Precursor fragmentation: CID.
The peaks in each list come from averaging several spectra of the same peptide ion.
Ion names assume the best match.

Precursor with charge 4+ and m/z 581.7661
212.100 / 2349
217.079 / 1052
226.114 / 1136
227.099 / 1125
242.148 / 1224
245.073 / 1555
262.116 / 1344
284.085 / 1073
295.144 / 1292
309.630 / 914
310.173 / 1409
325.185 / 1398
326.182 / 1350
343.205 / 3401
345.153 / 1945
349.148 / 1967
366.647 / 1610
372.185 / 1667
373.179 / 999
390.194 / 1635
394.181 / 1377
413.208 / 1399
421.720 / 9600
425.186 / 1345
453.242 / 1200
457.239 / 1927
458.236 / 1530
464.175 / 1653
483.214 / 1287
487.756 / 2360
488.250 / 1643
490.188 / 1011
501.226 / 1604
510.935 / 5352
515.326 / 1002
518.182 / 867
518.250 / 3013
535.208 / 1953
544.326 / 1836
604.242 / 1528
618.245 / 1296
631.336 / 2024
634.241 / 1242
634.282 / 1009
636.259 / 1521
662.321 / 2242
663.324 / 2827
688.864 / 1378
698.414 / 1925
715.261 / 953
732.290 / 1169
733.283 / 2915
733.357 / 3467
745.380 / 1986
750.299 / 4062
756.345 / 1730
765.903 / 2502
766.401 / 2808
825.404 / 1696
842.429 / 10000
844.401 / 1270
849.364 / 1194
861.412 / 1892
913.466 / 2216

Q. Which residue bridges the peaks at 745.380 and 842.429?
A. Gap of 97.049 observed, consistent with residue mass 97.053 for proline (P).

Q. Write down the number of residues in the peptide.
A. It contains 22 residues.

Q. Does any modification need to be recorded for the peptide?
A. No modifications to list.

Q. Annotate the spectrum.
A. 390.194 y3+ +ENK, 518.250 y4+ +Q, 631.336 y5+ +I, 745.380 y6+ +N, 842.429 y7+ +P, 421.720 y7++, 913.466 y8+ +A, 457.239 y8++, 349.148 b3+ +YGQ, 464.175 b4+ +D, 535.208 b5+ +A, 636.259 b6+ +T, 750.299 b7+ +N, 849.364 b8+ +V, 372.185 y3-H2O+, 501.226 y4-NH3+, 825.404 y7-NH3+, 413.208 y7-NH3++, 518.182 b5-NH3+, 618.245 b6-H2O+, 732.290 b7-H2O+, 733.283 b7-NH3+, 212.100 PN internal, 217.079 DE-CO internal, 242.148 IQ internal, 245.073 DE internal, 262.116 GGF internal, 325.185 PNI internal, 373.179 GFAP internal, 453.242 PNIQ internal

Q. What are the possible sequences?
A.
1) YGQDATNVGDEGGFAPNIQENK (99%)

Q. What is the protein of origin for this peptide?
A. Enolase 2 (ENO2, P42895), residues 206 to 227 (shared; other genes: 1).

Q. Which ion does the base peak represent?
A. Peak m/z 842.429 -> y7+: the last 7 residues (PNIQENK), charge 1+.